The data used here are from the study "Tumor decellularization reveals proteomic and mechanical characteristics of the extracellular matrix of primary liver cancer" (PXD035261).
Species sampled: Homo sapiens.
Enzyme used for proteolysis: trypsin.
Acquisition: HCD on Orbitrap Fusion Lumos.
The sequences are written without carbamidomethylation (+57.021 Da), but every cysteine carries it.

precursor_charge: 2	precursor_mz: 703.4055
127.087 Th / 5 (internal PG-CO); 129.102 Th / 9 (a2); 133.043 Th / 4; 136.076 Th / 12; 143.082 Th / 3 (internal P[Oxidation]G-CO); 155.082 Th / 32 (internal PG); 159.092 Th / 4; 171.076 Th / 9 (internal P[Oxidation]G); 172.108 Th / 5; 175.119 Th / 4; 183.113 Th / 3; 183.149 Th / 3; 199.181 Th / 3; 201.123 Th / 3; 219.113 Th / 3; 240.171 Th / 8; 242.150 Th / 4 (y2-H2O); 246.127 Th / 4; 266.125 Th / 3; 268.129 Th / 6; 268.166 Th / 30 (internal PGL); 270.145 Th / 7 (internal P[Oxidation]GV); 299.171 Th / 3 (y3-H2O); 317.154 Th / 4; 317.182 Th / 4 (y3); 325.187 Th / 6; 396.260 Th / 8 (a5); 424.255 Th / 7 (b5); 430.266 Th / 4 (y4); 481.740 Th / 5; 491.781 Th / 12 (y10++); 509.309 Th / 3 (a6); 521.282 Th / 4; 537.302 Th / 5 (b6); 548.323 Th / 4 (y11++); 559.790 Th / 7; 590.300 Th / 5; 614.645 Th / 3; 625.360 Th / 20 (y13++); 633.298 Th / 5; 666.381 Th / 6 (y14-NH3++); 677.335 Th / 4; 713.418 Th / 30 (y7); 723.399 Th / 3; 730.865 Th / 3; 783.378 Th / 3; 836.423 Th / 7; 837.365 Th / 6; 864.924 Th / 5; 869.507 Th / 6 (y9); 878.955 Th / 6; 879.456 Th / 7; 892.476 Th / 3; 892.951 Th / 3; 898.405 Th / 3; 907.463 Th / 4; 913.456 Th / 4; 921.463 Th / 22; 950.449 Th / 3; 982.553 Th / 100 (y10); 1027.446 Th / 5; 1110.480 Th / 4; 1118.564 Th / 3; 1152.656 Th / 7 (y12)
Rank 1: GVPGLP[Oxidation]GVP[Oxidation]GLLGP[Oxidation]K
Match probability: 0.75